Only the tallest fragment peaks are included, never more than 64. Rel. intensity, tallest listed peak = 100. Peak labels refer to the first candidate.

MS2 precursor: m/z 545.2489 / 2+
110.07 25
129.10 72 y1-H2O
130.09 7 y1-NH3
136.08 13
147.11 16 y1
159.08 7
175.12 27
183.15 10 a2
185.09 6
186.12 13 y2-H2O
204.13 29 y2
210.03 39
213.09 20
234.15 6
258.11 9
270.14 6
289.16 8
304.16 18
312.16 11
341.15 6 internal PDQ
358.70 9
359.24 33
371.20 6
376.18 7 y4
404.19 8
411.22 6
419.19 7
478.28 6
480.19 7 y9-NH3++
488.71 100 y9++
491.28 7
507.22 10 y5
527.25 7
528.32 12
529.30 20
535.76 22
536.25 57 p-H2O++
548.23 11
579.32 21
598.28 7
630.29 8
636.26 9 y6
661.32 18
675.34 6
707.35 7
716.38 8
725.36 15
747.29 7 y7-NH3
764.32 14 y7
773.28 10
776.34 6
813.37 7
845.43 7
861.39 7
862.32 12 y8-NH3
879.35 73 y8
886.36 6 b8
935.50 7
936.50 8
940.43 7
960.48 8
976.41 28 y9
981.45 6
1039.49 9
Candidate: LPDQEMGDGK (very high)
Precursor mass error: +2.2 ppm
Share of listed intensity explained: 48%
Bond coverage: 8 of 9
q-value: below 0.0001
Protein's organism: Mus musculus
Observed mass: 1088.483 Da
Order taken from the database: G7-D8

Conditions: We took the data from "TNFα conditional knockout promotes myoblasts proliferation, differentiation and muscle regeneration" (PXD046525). This sample is of Mus musculus origin. The peptides come from proteins digested with trypsin. Measured on Orbitrap Exploris 480 (HCD).